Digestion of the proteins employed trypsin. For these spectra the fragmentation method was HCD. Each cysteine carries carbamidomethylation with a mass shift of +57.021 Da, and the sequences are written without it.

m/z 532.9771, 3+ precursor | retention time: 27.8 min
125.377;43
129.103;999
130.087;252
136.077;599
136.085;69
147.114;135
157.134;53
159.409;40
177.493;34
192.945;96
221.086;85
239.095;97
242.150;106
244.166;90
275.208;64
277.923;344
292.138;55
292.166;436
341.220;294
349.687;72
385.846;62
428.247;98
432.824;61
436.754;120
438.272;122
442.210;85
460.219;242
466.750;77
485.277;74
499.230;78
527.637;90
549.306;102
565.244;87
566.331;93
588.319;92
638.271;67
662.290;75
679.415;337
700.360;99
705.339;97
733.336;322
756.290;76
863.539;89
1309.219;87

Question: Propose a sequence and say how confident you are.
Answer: EGKYKQALLQYKK (99%)

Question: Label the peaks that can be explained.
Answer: y1-H2O+ at 129.103, immonium Y at 136.077, y5+ at 679.415, y1-NH3+ at 130.087, b4-H2O+ at 460.219, y1+ at 147.114, y3+ at 438.272, y4-NH3+ at 549.306, y4+ at 566.331, b5-H2O+ at 588.319, y7+ at 863.539, y2+ at 275.208

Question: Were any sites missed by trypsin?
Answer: Count: 3. Location: after K3, K5 and K12.

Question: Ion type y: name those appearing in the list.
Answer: y1, y2, y3, y4, y5 and y7.